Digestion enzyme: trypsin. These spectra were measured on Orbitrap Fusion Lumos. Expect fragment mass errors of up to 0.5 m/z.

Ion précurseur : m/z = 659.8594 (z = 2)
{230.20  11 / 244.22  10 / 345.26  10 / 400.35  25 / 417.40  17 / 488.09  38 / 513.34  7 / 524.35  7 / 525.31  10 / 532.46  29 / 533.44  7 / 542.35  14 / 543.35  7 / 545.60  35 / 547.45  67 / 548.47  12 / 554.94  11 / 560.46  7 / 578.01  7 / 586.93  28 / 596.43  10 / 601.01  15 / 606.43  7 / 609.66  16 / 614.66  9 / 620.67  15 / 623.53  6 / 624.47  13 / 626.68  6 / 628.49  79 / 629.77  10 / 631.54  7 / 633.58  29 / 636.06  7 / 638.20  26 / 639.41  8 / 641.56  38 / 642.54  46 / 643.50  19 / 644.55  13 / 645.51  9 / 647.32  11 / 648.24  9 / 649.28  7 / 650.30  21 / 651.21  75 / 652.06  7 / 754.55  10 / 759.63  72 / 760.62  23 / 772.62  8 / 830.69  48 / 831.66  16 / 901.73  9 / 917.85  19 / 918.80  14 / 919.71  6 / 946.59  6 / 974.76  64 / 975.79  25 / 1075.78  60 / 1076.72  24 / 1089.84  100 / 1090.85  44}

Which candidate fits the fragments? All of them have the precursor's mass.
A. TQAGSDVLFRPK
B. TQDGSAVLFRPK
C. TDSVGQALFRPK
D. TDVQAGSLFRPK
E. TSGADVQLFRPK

B, peptide TQDGSAVLFRPK. Matched ions (b and y): 13 for A, 18 for B, 8 for C, 8 for D and 8 for E.

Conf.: 99%
Identified fragments:
1089.84 → y10
651.21 → p-H2O^2
759.63 → y6
547.45 → y4
974.76 → y9
1075.78 → b10
830.69 → y7
642.54 → y5-H2O
1090.85 → y10 iso1
488.09 → y9^2
545.60 → y10^2
975.79 → y9 iso1
400.35 → y3
1076.72 → b10 iso1
760.62 → y6 iso1
917.85 → y8
643.50 → y5-H2O iso1
831.66 → y7 iso1
609.66 → y11^2
918.80 → y8 iso1
542.35 → b6-H2O
548.47 → y4 iso1
230.20 → b2
345.26 → b3
244.22 → y2
754.55 → b8-H2O
901.73 → b9-H2O
772.62 → b8
631.54 → a7
560.46 → b6